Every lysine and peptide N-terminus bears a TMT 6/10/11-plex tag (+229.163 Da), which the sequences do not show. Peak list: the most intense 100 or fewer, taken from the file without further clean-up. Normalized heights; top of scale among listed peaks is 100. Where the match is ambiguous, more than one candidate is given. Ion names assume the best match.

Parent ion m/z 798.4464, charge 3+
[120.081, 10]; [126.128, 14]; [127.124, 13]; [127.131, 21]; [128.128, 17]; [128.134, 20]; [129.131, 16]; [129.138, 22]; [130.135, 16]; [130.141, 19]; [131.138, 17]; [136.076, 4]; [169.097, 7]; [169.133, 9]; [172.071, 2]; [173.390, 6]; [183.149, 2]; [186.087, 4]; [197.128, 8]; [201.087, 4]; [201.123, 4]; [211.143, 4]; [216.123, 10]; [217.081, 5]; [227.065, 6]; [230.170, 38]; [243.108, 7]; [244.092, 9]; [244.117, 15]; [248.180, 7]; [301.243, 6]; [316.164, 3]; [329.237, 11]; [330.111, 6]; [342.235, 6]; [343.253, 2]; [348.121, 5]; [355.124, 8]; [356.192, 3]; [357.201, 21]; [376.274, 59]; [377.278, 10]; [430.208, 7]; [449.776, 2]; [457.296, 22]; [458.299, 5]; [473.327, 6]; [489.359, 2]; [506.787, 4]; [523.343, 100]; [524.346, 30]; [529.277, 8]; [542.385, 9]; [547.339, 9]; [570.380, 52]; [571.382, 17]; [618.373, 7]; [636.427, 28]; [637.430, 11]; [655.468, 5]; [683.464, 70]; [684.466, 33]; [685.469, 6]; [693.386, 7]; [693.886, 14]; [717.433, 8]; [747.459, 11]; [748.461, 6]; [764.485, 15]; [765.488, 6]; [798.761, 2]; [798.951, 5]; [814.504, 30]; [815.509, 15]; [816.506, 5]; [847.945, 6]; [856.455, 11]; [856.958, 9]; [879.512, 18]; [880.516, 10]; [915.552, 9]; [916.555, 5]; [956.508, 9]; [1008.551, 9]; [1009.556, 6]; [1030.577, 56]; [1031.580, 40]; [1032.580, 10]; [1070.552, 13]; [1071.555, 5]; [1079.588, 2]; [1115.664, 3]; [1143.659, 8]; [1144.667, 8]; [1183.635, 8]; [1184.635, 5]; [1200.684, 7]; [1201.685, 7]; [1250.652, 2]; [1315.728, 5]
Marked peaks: 523.34 y2, 683.46 b4, 376.27 y1, 1030.58 b7, 570.38 b3, 1031.58 b7+i, 230.17 cleaved tag, 684.47 b4+i, 814.50 b5, 524.35 y2+i, 636.43 y3, 457.30 b2, 129.14 reporter, 127.13 reporter, 128.13 reporter, 130.14 reporter, 879.51 y5, 128.13 reporter, 131.14 reporter, 571.38 b3+i, 129.13 reporter, 130.14 reporter, 764.49 y4, 815.51 b5+i, 126.13 reporter, 127.12 reporter, 329.24 b1, 637.43 y3+i, 747.46 y4-17, 880.52 y5+i, 377.28 y1+i, 1032.58 b7+2i, 120.08 F immonium, 1008.55 y6, 915.55 b6, 542.39 a3, 244.09 internal DQ, 1144.67 b8+i, 1143.66 b8, 243.11 internal GNA, 1200.68 b9, 1201.69 b9+i, 1009.56 y6+i, 748.46 y4-17+i, 301.24 a1, 685.47 b4+2i, 765.49 y4+i, 330.11 internal MTD-18, 348.12 internal MTD, 916.56 b6+i, 655.47 a4, 458.30 b2+i, 217.08 internal TD, 816.51 b5+2i, 201.09 internal AE, 186.09 internal NA, 1115.66 a8, 356.19 internal LGNA, 1250.65 y9, 172.07 internal GN, 1079.59 y7
Sequences that fit:
#1 VQLIMTDLGNAEDQIFK 90%
Modified residues: only the fixed ones; Theoretical neutral mass: 2392.3078 Da; Error: +4.0 ppm; Explained intensity: 79%; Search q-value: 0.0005; Protein: 5'-3' exoribonuclease 2 homolog (Rat1, Q9VM71); Measured neutral mass: 2392.317 Da

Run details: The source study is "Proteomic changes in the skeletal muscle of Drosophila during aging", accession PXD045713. organism=Drosophila melanogaster. Recorded for this sample: run type: fraction series; strain: w1118; material: thorax (skeletal muscle), male; mixed conditions: age 1 week and 8 weeks; fraction: 2. The enzyme used for digestion was trypsin. Setup: Orbitrap Fusion, HCD.